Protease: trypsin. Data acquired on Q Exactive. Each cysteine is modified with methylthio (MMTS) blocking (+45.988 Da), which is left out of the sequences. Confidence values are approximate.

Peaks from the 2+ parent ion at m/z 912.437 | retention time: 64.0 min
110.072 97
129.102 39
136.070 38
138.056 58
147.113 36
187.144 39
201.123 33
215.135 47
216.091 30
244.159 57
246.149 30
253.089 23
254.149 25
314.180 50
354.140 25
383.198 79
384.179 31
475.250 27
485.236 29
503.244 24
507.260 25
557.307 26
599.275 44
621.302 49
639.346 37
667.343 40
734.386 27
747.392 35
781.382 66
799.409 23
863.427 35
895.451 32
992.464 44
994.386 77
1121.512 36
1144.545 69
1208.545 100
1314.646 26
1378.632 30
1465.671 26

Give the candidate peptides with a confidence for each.
ITGSSGLSEEEINNM[Oxidation]VK (99%)

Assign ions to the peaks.
129.102	y1-H2O
147.113	y1
187.144	a2
254.149	b3-H2O
475.250	a6
485.236	b6-H2O
503.244	b6
507.260	y4
557.307	y5-CH4SO
621.302	y5
734.386	y6
863.427	y7
992.464	y8
1121.512	y9
1144.545	y10-CH4SO
1208.545	y10
1314.646	y12-CH4SO
1465.671	y13